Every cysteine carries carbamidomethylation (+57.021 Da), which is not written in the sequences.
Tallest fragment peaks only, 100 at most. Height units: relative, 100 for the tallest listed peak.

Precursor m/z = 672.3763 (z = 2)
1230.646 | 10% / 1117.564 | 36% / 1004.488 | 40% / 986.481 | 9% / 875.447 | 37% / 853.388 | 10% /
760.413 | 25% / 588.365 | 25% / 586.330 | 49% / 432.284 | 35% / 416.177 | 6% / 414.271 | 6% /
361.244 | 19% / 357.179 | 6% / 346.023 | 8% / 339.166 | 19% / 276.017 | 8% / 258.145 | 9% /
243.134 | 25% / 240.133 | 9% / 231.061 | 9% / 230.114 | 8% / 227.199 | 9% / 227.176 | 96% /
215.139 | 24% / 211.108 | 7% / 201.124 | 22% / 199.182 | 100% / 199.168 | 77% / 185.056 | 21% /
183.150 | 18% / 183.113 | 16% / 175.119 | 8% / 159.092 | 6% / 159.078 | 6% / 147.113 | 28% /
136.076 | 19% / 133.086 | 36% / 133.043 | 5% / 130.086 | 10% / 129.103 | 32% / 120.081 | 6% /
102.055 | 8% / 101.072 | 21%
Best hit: ILIEDGN(deam)GVATLK
Confidence: highly likely, 95%
Modified residues: deamidation on N7
Calculated monoisotopic mass: 1342.7344 Da
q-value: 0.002
From protein: Complement C3 (C3, A0A8C0NYP3)
Protein positions: 340-352
Peaks accounted for:
mz,ion
102.055,E immonium
129.103,y1-H2O
130.086,y1-NH3
147.113,y1
199.182,a2
215.139,internal-TL
227.176,b2
243.134,internal-IE
361.244,y3
414.271,y4-H2O
432.284,y4
588.365,y6
760.413,y8
875.447,y9
986.481,y10-H2O
1004.488,y10
1117.564,y11
1230.646,y12

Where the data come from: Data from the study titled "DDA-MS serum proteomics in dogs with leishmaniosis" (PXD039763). The sample derives from Canis lupus familiaris. The sample: material: serum; extract: SCX elution 100 mM NH4HCO3. The enzyme used for digestion was trypsin. For these measurements the instrument was Q Exactive.